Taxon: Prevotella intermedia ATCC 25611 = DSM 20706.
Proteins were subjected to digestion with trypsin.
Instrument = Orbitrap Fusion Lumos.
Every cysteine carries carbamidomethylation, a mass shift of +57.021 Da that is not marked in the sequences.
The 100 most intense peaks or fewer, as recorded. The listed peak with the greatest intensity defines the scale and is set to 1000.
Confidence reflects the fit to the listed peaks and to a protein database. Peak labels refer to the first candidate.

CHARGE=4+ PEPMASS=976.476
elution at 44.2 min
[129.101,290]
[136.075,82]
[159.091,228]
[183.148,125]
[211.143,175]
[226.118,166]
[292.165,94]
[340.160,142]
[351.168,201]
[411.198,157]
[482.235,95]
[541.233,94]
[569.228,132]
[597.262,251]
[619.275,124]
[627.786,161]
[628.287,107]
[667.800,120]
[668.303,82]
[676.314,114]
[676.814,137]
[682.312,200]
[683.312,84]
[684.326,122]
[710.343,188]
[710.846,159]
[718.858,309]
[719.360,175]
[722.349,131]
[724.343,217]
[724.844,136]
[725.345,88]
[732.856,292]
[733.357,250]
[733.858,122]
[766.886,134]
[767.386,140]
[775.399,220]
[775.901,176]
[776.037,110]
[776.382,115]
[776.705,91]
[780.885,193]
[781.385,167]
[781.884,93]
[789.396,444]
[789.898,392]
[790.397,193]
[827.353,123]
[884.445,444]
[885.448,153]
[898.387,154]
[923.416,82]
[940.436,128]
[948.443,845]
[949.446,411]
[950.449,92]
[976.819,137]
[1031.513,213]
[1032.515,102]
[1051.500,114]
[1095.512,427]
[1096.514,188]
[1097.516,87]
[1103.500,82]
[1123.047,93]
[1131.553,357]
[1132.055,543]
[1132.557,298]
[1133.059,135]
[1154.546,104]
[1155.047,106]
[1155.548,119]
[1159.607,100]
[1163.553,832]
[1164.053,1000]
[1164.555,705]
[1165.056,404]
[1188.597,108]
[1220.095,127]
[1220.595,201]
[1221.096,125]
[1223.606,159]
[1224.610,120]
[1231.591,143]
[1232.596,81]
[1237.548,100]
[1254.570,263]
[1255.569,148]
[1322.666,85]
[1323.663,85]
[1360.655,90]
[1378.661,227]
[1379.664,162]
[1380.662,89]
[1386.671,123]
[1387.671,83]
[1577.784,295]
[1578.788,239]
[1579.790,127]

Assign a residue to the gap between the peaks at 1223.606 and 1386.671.
Observed difference: 163.065. Matching residue: tyrosine (Y). Residue mass: 163.063.

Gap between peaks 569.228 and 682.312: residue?
Measured gap 113.084 versus residue mass 113.084: a match to leucine or isoleucine (L/I).

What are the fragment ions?
1164.053 y21 2+ M+1
948.443 y9
1163.553 y21 2+
1164.555 y21 2+ M+2
1132.055 y21-CH4SO 2+ M+1
789.396 b14 2+
884.445 y9-CH4SO
1095.512 y10
949.446 y9 M+1
1165.056 y21 2+ M+3
789.898 b14 2+ M+1
1131.553 y21-CH4SO 2+
1132.557 y21-CH4SO 2+ M+2
1577.784 b14
732.856 b13 2+
129.101 y1-H2O
1254.570 b11
597.262 int(PQNAAD)
733.357 b13 2+ M+1
1578.788 b14 M+1
159.091 W immonium
724.343 b13-NH3 2+
1031.513 y10-CH4SO
1220.595 y22 2+ M+1
351.168 y3
682.312 b6
790.397 b14 2+ M+2
780.885 b14-NH3 2+
1096.514 y10 M+1
211.143 int(PL)
781.385 b14-NH3 2+ M+1
226.118 int(PQ)
627.786 b11 2+
1223.606 y11
411.198 int(PQNA)
898.387 b8
885.448 y9-CH4SO M+1
1255.569 b11 M+1
340.160 int(PQN)
676.814 b12 2+ M+1
724.844 b13-NH3 2+ M+1
1133.059 y21-CH4SO 2+ M+3
569.228 b5
722.349 y7
1220.095 y22 2+
1579.790 b14 M+2
183.148 int(PL-CO)
1221.096 y22 2+ M+2
619.275 b11-NH3 2+
1386.671 y12
733.858 b13 2+ M+2
667.800 b12-NH3 2+
1224.610 y11 M+1
1155.548 y21-H2O 2+ M+2
676.314 b12 2+
776.037 y21 3+
628.287 b11 2+ M+1
1155.047 y21-H2O 2+ M+1
1154.546 y21-H2O 2+
1032.515 y10-CH4SO M+1
1237.548 b11-NH3
1159.607 y11-CH4SO
482.235 int(PQNAA)
541.233 a5
292.165 int(YK)
781.884 b14-NH3 2+ M+2
950.449 y9 M+2
725.345 b13-NH3 2+ M+2
1097.516 y10 M+2
1322.666 y12-CH4SO
1323.663 y12-CH4SO M+1
683.312 b6 M+1
1387.671 y12 M+1
668.303 b12-NH3 2+ M+1
136.075 Y immonium

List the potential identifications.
{"GMWGHLTDKNNPLLPQNAADTELYKFPEGTNVM[+15.9949]GK": "99%"}

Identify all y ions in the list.
y3, y7, y9, y10, y11, y12, y21 and y22.